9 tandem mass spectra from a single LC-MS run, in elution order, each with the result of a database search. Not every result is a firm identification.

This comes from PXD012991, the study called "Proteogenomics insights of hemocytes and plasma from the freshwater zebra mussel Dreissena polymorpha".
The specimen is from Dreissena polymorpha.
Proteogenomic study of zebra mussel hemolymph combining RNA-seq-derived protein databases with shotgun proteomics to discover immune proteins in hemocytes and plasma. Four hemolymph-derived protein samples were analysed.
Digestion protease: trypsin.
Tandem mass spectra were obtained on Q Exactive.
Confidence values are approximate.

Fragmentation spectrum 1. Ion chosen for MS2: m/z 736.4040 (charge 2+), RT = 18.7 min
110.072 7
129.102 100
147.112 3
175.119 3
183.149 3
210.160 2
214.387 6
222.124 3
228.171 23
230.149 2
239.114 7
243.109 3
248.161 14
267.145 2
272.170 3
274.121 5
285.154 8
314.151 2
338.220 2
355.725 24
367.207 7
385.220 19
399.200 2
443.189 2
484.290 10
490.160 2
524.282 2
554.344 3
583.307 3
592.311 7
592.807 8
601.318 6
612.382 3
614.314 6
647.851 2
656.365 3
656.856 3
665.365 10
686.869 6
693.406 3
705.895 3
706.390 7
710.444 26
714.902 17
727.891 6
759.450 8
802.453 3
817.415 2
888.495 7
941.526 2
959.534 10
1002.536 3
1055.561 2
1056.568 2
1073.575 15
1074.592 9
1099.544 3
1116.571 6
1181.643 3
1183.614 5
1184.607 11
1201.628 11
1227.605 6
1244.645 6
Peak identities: 147.11 [y1] | 248.16 [y2] | 385.22 [y3] | 484.29 [y4] | 612.38 [y5] | 759.45 [y6] | 888.50 [y7] | 959.53 [y8] | 1073.58 [y9] | 1201.63 [y10] | 601.32 [y10^2+] | 686.87 [y11^2+] | 129.10 [y1-H2O] | 230.15 [y2-H2O] | 367.21 [y3-H2O] | 941.53 [y8-H2O] | 1055.56 [y9-H2O] | 1183.61 [y10-H2O] | 1184.61 [y10-NH3] | 592.31 [y10-H2O^2+] | 592.81 [y10-NH3^2+] | 727.89 [precursor-NH3^2+] | 443.19 [QNAE internal] | 110.07 [imm H] | 1056.57 [y9-H2O 13C]
Rank 1: VK(+43.01)QNAEFKVHTK
Confidence: 80%
Lower-ranked matches: (+43.01)-VKQNAEFKVHTK (confidence 5%)
These differ only in where the modification sits.

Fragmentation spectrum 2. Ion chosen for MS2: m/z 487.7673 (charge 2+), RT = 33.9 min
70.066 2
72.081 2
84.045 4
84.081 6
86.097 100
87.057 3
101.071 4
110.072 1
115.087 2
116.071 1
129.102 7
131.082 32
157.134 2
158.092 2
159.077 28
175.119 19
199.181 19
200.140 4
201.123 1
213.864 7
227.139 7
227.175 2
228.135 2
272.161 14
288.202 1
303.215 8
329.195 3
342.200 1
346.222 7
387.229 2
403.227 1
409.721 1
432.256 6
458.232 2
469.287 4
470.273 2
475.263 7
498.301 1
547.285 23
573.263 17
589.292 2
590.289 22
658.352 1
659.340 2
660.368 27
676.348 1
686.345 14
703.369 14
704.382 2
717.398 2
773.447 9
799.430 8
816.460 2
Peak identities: 175.12 [y1] | 346.22 [y2] | 475.26 [y3] | 590.29 [y4] | 703.37 [y5] | 816.46 [y6] | 159.08 [b2] | 272.16 [b3] | 158.09 [y1-NH3] | 329.20 [y2-NH3] | 458.23 [y3-NH3] | 573.26 [y4-NH3] | 686.35 [y5-NH3] | 799.43 [y6-NH3] | 131.08 [a2] | 199.18 [LL-CO internal] | 227.18 [LL internal] | 84.05 [imm E-H2O] | 86.10 [imm L/I]
Rank 1: SALLDEK(+43.01)R
Confidence: 90%

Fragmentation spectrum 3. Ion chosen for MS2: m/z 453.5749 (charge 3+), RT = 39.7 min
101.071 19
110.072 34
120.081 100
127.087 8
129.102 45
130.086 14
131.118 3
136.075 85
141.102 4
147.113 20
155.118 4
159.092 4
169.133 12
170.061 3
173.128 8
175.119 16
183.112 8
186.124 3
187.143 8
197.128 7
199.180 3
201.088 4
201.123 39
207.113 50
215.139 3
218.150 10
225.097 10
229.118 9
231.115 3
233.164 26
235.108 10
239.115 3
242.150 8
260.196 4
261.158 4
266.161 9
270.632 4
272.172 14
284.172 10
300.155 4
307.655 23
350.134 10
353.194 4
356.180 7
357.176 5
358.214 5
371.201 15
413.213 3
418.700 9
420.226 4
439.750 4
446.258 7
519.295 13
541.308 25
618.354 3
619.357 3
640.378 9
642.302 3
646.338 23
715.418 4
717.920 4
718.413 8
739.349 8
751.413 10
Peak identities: 147.11 [y1] | 260.20 [y2] | 420.23 [y3] | 519.30 [y4] | 715.42 [y6] | 358.21 [y6^2+] | 266.16 [b2] | 642.30 [b6] | 739.35 [b7] | 129.10 [y1-H2O] | 130.09 [y1-NH3] | 239.12 [b5-H2O^2+] | 110.07 [imm H] | 120.08 [imm F]
Rank 1: HKGDGFPVVC(+57.02)LK via the M+2 peak
Confidence: 90%
Further peaks fit a co-eluting peptide: AYDLQQVGISHK (3+), giving 235.11 [b2] | 284.17 [y2] | 350.13 [b3] | 371.20 [y3] | 541.31 [y5] | 640.38 [y6]

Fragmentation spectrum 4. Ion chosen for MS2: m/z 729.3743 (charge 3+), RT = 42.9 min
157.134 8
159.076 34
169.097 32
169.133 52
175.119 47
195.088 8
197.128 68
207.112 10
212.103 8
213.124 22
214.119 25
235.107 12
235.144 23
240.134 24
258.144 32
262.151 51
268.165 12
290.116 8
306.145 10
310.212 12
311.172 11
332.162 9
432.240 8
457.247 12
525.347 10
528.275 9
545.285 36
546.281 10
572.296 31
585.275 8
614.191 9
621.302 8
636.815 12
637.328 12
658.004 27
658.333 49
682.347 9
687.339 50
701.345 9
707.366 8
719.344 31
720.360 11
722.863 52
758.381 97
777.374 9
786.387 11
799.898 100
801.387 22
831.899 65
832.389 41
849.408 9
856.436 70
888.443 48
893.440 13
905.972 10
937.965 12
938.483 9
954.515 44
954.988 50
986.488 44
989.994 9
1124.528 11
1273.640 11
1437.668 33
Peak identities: 175.12 [y1] | 262.15 [y2] | 572.30 [y12^2+] | 636.82 [y13^2+] | 687.34 [y14^2+] | 722.86 [y15^2+] | 758.38 [y16^2+] | 831.90 [y17^2+] | 888.44 [y18^2+] | 937.97 [y19^2+] | 658.00 [y20^3+] | 214.12 [b3] | 311.17 [b4] | 801.39 [y8-H2O] | 799.90 [y17-CH4SO^2+] | 856.44 [y18-CH4SO^2+] | 905.97 [y19-CH4SO^2+] | 240.13 [AAP internal] | 268.17 [APV internal] | 290.12 [M(+15.99)AA internal] | 310.21 [PVI internal] | 332.16 [IM(+15.99)A internal] | 457.25 [PVIM(+15.99) internal] | 658.33 [y20^3+ 13C]
Rank 1: AAAPVIM(+15.99)AATEAGPVGGTRGESR via the M+1 peak
Confidence: 99%

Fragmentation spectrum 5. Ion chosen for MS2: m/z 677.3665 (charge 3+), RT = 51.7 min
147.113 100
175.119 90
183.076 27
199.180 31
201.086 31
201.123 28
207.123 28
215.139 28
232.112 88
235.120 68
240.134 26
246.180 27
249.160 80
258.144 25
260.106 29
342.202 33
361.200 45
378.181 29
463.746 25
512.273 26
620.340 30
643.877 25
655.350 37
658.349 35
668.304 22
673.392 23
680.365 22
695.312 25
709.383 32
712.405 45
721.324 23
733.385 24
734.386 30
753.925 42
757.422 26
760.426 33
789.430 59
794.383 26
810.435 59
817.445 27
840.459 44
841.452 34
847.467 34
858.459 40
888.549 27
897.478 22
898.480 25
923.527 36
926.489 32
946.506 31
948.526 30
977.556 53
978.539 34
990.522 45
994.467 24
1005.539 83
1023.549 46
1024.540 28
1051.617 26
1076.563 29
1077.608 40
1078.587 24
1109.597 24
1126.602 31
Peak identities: 147.11 [y1] | 378.18 [y3] | 789.43 [y7] | 926.49 [y8] | 463.75 [y8^2+] | 1023.55 [y9] | 512.27 [y9^2+] | 658.35 [b6] | 757.42 [b7] | 858.46 [b8] | 1005.54 [b9] | 201.12 [y2-NH3] | 235.12 [b4-NH3^2+] | 840.46 [b8-H2O] | 841.45 [b8-NH3] | 817.45 [b15-NH3^2+]
Rank 1: IRDTATVTFPHLGIQC(+57.02)AK via the M+2 peak
Confidence: 90%

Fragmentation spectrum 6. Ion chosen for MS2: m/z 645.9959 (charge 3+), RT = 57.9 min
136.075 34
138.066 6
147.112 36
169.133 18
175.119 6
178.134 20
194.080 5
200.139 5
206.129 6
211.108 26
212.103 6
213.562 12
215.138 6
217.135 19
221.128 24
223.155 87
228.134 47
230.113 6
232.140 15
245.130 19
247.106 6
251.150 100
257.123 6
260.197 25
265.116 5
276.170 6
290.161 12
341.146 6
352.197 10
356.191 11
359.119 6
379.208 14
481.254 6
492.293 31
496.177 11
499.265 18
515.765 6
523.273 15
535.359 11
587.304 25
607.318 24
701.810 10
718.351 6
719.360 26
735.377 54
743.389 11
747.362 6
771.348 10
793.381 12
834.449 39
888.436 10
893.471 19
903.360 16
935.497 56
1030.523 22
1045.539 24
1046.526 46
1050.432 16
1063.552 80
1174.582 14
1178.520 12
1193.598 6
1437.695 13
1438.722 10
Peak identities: 147.11 [y1] | 260.20 [y2] | 535.36 [y4] | 893.47 [y7] | 1030.52 [y8] | 515.77 [y8^2+] | 1193.60 [y9] | 719.36 [y11^2+] | 251.15 [b2] | 352.20 [b3] | 499.27 [b4] | 743.39 [b6] | 481.25 [b4-H2O] | 888.44 [b7-H2O] | 223.16 [a2] | 359.12 [DQD internal] | 496.18 [HDQD internal] | 136.08 [imm Y]
Rank 1: HLTFPFYHDQDFKIK
Confidence: 75%

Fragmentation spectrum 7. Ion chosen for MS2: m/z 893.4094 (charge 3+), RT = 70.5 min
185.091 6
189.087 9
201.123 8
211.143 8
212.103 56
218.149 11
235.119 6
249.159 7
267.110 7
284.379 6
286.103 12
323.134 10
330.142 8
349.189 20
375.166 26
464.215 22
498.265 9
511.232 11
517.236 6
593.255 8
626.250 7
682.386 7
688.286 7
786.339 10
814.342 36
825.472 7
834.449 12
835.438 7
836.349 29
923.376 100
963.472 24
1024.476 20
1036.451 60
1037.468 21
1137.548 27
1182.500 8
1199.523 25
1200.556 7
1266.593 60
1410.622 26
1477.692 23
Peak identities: 218.15 [y2] | 349.19 [y3] | 464.22 [y4] | 593.26 [y5] | 836.35 [y7] | 923.38 [y8] | 1036.45 [y9] | 1199.52 [y10] | 1410.62 [y12] | 189.09 [b2] | 814.34 [b7] | 1024.48 [b9] | 1137.55 [b10] | 1266.59 [b11] | 1477.69 [b13] | 201.12 [y2-NH3] | 1182.50 [y10-NH3] | 286.10 [b3-H2O] | 786.34 [a7] | 211.14 [PI internal] | 212.10 [PN internal] | 235.12 [HP internal] | 267.11 [EH internal] | 375.17 [PNY internal] | 511.23 [PFEH internal]
Rank 1: STDPFEHPIIEPNYLSNEEDMAK via the M+2 peak
Confidence: 99%

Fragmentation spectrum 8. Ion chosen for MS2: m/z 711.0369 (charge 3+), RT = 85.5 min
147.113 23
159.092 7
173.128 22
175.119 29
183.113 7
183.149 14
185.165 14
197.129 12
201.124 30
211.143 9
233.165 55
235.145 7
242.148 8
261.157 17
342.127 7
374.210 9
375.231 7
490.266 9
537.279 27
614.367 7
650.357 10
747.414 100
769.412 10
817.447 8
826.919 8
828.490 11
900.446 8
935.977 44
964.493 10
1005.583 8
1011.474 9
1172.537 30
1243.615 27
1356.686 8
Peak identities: 175.12 [y1] | 537.28 [y5] | 650.36 [y6] | 747.41 [y7] | 374.21 [y7^2+] | 826.92 [y17^2+] | 900.45 [y18^2+] | 935.98 [y19^2+] | 261.16 [b2] | 1172.54 [b12] | 233.17 [a2] | 183.15 [LP-CO internal] | 211.14 [LP internal]
Rank 1: FIAFDNGGGTLGVLPLGFTGR, carrying a sodium ion in place of a proton (+21.982 Da) at an undetermined site
Confidence: 40%

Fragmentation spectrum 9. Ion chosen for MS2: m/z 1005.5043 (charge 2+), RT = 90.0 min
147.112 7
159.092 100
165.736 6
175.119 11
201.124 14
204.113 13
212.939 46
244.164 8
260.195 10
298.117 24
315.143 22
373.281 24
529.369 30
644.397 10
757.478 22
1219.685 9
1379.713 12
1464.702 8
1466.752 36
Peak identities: 147.11 [y1] | 260.20 [y2] | 373.28 [y3] | 529.37 [y5] | 644.40 [y6] | 757.48 [y7] | 1219.69 [y11] | 1379.71 [y12] | 1466.75 [y13] | 201.12 [a2] | 315.14 [WQ internal] | 159.09 [imm W]
Rank 1: DIWQSC(+57.02)SDFILDGVLLK via the M+1 peak
Confidence: 98%